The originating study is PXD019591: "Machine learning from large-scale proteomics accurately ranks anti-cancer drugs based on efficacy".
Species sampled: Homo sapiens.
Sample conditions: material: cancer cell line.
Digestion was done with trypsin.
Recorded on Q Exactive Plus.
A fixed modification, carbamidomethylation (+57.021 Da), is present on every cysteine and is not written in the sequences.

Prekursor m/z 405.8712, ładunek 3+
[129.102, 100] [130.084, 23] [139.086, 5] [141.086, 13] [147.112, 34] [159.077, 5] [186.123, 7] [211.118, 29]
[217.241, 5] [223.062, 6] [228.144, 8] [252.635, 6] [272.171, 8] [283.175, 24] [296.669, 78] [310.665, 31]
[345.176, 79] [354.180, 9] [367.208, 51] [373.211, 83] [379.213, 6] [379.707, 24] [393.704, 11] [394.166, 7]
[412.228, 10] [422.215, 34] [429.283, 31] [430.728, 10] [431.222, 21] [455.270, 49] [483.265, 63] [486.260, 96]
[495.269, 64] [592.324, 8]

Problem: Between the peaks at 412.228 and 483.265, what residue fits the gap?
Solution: That is a gap of 71.037, so it matches alanine (A) (residue mass 71.037).

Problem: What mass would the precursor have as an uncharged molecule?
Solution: Result 1214.592 Da; calc: (m/z − 1.00728) × 3.

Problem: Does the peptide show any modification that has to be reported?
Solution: Yes, specifically phosphorylation on S7.

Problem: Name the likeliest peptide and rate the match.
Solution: ARPSAHS[Phospho]PGKK, confident

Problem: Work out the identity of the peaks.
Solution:
129.10 y1-H2O
130.08 y1-NH3
147.11 y1
159.08 int(SA)
186.12 int(GK)
211.12 b2-NH3
228.14 b2
283.18 int(PGK)
310.67 b6++
345.18 b7-H3PO4++
373.21 precursor-H3PO4+++
393.70 b8-H3PO4++
394.17 b7++
412.23 b4
422.22 b9-H3PO4++
429.28 y4
455.27 a5
483.27 b5
486.26 b10-H3PO4++

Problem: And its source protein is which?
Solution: Trinucleotide repeat-containing gene 18 protein (TNRC18, O15417), residues 2710 to 2720.